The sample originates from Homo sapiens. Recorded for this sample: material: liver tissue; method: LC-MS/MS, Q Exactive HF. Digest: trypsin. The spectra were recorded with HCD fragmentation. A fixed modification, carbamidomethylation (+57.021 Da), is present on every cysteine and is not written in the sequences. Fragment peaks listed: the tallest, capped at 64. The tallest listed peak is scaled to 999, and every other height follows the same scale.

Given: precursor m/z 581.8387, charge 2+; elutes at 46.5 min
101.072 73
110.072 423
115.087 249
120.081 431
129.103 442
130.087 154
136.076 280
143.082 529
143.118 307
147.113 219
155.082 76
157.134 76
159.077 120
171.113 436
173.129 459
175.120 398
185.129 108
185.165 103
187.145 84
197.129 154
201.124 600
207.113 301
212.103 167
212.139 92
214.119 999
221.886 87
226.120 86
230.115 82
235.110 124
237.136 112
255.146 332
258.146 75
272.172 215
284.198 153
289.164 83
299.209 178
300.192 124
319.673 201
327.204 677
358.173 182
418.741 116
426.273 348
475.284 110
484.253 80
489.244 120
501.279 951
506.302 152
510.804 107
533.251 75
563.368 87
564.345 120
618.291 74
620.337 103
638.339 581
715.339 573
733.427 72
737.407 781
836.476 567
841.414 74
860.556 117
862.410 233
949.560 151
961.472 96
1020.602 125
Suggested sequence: [Carbamyl]-VALVVHPGTAR
Match confidence: 99%
Could also be: none found
Mods: carbamylation on the N-terminus | Chemical formula: C51H87N17O14 | Monoisotopic mass: 1161.6618 Da | Precursor mass error: +0.9 ppm | Bonds covered: 7 of 10 | Source protein: Syntaxin-4 (STX4, Q12846) | Position in protein: 23-33 | Taxon: Homo sapiens
Peak assignments: 175.120 (y1), 501.279 (y5), 638.339 (y6), 319.673 (y6++), 737.407 (y7), 836.476 (y8), 418.741 (y8++), 949.560 (y9), 475.284 (y9++), 1020.602 (y10), 510.804 (y10++), 143.082 (b1), 214.119 (b2), 327.204 (b3), 426.273 (b4), 484.253 (y5-NH3), 115.087 (a1), 299.209 (a3), 155.082 (PG internal), 157.134 (AL-CO internal), 159.077 (GT internal), 185.129 (AL internal), 212.103 (GTA-H2O internal), 230.115 (GTA internal), 237.136 (VH internal), 284.198 (ALV internal), 110.072 (imm. H)